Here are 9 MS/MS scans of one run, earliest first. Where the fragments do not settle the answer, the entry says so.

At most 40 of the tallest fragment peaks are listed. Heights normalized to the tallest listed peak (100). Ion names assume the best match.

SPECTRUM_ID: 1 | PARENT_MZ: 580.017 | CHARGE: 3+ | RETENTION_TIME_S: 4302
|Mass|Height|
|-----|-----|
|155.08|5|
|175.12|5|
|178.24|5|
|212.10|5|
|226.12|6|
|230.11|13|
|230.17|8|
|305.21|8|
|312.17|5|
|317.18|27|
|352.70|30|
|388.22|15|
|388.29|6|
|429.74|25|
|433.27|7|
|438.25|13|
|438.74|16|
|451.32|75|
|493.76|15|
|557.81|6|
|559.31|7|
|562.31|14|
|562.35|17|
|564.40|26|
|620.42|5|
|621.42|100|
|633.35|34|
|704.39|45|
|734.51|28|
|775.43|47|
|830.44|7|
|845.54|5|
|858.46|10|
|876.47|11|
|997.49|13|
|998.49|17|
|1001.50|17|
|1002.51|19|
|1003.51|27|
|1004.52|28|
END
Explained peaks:
y1 +K(tmtpro)	451.32
y2 +L	564.40
y3 +G	621.42
y4 +L	734.51
b1 +(tmtpro)-Q	433.27
b2 +E	562.31
b3 +A	633.35
b4 +A	704.39
b5 +A	775.43
b6 +T	876.47
y5-NH3	845.54
b6-H2O	858.46
int(TQ-H2O)	212.10
int(TQ)	230.11
cleaved tag	305.21
Peptide matches:
1) (tmtpro)-QEAAATQLGLK(tmtpro): firm, 99%
Molecular formula: C64[13C]14H134N16[15N]4O23
Taxon: Homo sapiens

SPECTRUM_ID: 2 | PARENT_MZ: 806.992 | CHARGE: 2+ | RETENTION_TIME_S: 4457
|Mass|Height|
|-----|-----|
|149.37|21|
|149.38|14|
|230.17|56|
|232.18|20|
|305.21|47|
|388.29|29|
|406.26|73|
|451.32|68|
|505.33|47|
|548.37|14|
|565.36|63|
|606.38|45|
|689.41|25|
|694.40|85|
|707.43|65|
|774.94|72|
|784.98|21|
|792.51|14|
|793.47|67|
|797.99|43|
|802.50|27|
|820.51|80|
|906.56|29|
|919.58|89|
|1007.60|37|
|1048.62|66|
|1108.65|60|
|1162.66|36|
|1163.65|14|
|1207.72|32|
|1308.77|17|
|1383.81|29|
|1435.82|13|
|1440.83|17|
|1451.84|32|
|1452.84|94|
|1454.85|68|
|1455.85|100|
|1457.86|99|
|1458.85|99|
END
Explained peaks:
y1 +K(tmtpro)	451.32
y2 +N	565.36
y3 +E	694.40
y4 +V	793.47
y5 +L	906.56
y6 +T	1007.60
y7 +T	1108.65
y8 +V	1207.72
b1 +(tmtpro)-T	406.26
b2 +V	505.33
b3 +T	606.38
b4 +T	707.43
b5 +L	820.51
b6 +V	919.58
b7 +E	1048.62
b8 +N	1162.66
b4-H2O	689.41
b5-H2O	802.50
a5	792.51
precursor-H2O^2	797.99
cleaved tag	305.21
Peptide matches:
1) (tmtpro)-TVTTLVENK(tmtpro): firm, 99%
Molecular formula: C59[13C]14H127N13[15N]4O22
Taxon: Homo sapiens

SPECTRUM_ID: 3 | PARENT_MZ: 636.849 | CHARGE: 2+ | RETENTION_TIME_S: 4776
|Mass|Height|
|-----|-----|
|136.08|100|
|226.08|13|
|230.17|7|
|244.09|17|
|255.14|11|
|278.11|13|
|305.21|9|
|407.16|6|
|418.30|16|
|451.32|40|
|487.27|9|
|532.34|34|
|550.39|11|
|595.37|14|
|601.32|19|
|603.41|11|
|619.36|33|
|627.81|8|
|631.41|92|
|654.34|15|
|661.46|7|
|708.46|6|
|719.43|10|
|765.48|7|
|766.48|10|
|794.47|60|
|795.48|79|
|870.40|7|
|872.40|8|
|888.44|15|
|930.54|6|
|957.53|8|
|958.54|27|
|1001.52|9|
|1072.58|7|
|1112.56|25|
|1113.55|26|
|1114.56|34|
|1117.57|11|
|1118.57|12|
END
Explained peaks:
y5	619.36
b3 +(tmtpro)-YAD	654.34
b5 +SF	888.44
b6 +L	1001.52
y2-NH3	255.14
Imm-Y	136.08
cleaved tag	305.21
Peptide matches:
1) (tmtpro)-YADSFLPR: tentative, 55%
2) something else: tentative, 45%

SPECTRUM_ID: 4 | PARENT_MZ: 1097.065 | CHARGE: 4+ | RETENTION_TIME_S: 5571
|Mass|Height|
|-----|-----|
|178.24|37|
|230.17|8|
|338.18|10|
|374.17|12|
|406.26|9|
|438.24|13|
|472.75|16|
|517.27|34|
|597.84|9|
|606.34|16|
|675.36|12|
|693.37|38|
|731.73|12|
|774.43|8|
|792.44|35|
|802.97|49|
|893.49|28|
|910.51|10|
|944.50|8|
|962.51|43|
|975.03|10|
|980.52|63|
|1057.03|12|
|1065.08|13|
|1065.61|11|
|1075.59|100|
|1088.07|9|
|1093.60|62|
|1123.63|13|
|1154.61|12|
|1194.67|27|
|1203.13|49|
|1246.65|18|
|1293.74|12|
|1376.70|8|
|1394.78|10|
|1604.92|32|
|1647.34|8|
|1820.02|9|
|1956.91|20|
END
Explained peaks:
y5	517.27
y8 +SSK(tmtpro)	1123.63
y9 +A	1194.67
y9^2	597.84
y10 +V	1293.74
y11 +T	1394.78
y13 +PL	1604.92
y13^2	802.97
y15 +SQ	1820.02
y15^2	910.51
y16^2 +E	975.03
y18^3 +PF	731.73
y19^2 +D	1154.61
y20^2 +P	1203.13
y21^2 +S	1246.65
b1 +(tmtpro)-T	406.26
b3 +AE	606.34
b4 +S	693.37
b5 +V	792.44
b6 +T	893.49
b7 +S	980.52
b8 +L	1093.60
b4-H2O	675.36
b5-H2O	774.43
b7-H2O	962.51
b8-H2O	1075.59
a8	1065.61
int(PFE)	374.17
Peptide matches:
1) (tmtpro)-TAESVTSLPSQNNGTTSPDPFESQPLTVASSK(tmtpro)PSSAR via the M+1 peak: good, 85%
2) (tmtpro)-TAESVTSLPSQNN(deam)GTTSPDPFESQPLTVASSK(tmtpro)PSSAR: speculative, 10%
The 1 Da shift has two readings: isotope or deamidation.
Molecular formula: C174[13C]14H305N47[15N]4O68
Taxon: Homo sapiens

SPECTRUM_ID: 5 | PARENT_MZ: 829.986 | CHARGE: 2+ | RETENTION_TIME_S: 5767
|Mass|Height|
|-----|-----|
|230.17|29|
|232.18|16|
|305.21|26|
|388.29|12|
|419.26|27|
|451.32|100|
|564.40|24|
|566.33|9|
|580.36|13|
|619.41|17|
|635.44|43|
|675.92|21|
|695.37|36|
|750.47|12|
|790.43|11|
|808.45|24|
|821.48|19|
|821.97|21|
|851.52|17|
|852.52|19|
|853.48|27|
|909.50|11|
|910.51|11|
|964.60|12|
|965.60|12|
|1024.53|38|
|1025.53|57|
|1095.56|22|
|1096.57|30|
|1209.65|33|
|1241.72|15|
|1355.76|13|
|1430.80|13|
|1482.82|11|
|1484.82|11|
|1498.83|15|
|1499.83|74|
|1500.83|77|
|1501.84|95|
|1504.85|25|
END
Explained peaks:
y1 +K(tmtpro)	451.32
y2 +L	564.40
y3 +A	635.44
y4 +D	750.47
y5 +T	851.52
y6 +L	964.60
b1 +(tmtpro)-N	419.26
b2 +F	566.33
b3 +E	695.37
b4 +L	808.45
b5 +T	909.50
b6 +D	1024.53
b7 +A	1095.56
cleaved tag	305.21
b5+i	910.51
y6+i	965.60
b7+i	1096.57
Peptide matches:
1) (tmtpro)-NFELTDALK(tmtpro): firm, 99%
Molecular formula: C63[13C]14H125N13[15N]4O22
Taxon: Homo sapiens

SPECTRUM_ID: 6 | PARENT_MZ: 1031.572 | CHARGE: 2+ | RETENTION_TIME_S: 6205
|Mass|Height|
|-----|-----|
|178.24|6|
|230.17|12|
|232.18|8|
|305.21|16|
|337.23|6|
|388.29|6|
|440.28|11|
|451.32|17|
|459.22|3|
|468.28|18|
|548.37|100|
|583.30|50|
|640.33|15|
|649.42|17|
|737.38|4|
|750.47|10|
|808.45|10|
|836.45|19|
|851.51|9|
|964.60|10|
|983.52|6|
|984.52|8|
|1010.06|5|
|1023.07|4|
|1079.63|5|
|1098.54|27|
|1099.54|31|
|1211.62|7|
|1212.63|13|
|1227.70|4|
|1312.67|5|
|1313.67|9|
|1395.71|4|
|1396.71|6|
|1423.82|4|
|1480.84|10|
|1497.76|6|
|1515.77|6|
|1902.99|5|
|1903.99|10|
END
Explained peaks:
y1 +K(tmtpro)	451.32
y2 +P	548.37
y3 +T	649.42
y4 +T	750.47
y5 +T	851.51
y6 +L	964.60
y7 +D	1079.63
b1 +(tmtpro)-Y	468.28
b2 +D	583.30
b3 +G	640.33
b4 +P	737.38
b5 +V	836.45
b6 +F	983.52
b7 +D	1098.54
b8 +L	1211.62
b9 +T	1312.67
b10-H2O	1395.71
a1	440.28
a5	808.45
int(PVFD)	459.22
cleaved tag	305.21
b6+i	984.52
b7+i	1099.54
Peptide matches:
1) (tmtpro)-YDGPVFDLTTTPK(tmtpro): firm, 99%
Molecular formula: C83[13C]14H150N16[15N]4O28
Taxon: Homo sapiens

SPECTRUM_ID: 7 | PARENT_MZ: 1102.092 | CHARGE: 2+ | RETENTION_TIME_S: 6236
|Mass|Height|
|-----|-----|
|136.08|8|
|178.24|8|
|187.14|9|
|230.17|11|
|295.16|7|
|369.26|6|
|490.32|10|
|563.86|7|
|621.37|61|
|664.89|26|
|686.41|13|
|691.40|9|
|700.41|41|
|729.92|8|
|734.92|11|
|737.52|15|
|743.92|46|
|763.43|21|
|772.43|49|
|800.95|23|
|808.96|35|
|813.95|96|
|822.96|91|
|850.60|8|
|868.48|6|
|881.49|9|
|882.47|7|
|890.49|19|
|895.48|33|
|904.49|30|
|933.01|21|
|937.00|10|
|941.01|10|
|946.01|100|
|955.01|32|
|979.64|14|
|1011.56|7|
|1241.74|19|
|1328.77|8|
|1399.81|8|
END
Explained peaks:
y2 +LY	295.16
b1 +(tmtpro)-K(tmtpro)	737.52
b2 +I	850.60
b3 +E	979.64
b5 +FD	1241.74
b6 +S	1328.77
b7 +A	1399.81
b7^2	700.41
b8^2 +S	743.92
b9^2 +G	772.43
b10^2 +T	822.96
b11^2 +Y	904.49
b12^2 +T	955.01
b13^2 +L	1011.56
b7-H2O^2	691.40
b8-H2O^2	734.92
b9-H2O^2	763.43
b10-H2O^2	813.95
b11-H2O^2	895.48
b12-H2O^2	946.01
Imm-Y	136.08
Peptide matches:
1) (tmtpro)-K(tmtpro)IEFDSASGTYTLY: firm, 99%
Molecular formula: C89[13C]14H157N17[15N]4O31
Taxon: Homo sapiens

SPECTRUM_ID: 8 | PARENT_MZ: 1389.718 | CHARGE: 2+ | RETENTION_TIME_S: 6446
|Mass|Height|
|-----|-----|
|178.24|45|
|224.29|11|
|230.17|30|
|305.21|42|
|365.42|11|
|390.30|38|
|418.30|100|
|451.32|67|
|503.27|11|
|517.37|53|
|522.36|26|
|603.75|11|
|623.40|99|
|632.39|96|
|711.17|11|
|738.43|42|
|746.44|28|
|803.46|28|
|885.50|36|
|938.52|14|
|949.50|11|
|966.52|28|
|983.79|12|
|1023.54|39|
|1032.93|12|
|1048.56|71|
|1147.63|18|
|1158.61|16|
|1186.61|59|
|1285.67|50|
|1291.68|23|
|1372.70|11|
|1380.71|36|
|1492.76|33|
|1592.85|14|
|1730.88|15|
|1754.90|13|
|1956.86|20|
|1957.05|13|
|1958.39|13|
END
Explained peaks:
y1 +K(tmtpro)	451.32
y2 +A	522.36
y3 +T	623.40
y4 +D	738.43
y5 +F	885.50
y6 +Y	1048.56
y7 +V	1147.63
y9 +GS	1291.68
y11 +SN	1492.76
y13 +YV	1754.90
b1 +(tmtpro)-I	418.30
b2 +V	517.37
b3 +D	632.39
b4 +N	746.44
b5 +G	803.46
b6 +Y	966.52
b7 +G	1023.54
b8 +Y	1186.61
b9 +V	1285.67
b10 +S	1372.70
b6-NH3	949.50
a1	390.30
a6	938.52
a8	1158.61
precursor-NH3^2	1380.71
cleaved tag	305.21
Peptide matches:
1) (tmtpro)-IVDNGYGYVSNGSVYFDTAK(tmtpro) via the M+1 peak: firm, 99%
Molecular formula: C114[13C]14H191N25[15N]4O39
Taxon: Homo sapiens

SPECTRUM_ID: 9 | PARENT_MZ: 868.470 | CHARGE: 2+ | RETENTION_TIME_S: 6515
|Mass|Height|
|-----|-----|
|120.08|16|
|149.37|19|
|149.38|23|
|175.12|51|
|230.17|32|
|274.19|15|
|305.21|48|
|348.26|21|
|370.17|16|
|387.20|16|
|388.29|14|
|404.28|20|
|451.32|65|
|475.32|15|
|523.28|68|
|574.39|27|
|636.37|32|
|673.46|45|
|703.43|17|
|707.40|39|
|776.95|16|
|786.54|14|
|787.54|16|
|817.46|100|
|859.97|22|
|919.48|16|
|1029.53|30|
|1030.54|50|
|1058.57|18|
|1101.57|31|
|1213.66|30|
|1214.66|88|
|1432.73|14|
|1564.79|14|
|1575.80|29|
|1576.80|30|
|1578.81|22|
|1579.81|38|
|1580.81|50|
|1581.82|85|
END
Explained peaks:
y1 +R	175.12
y3 +PD	387.20
y7	817.46
y9 +PD	1029.53
y11 +LA	1213.66
b1 +(tmtpro)-W(diox)	523.28
b2 +L	636.37
b3 +A	707.40
b5 +PD	919.48
y3-NH3	370.17
Imm-F	120.08
cleaved tag	305.21
Peptide matches:
1) (tmtpro)-W(diox)LAPDGLIFPDR: good, 90%
Molecular formula: C75[13C]7H123N17[15N]2O22
Taxon: Homo sapiens

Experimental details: Sampled organism(s): Homo sapiens. The sample: strain: GSC456; material: glioblastoma stem cells; health: glioblastoma; fraction: 04. The digest was prepared with trypsin. The instrument was Orbitrap Fusion Lumos, and the fragmentation method was HCD.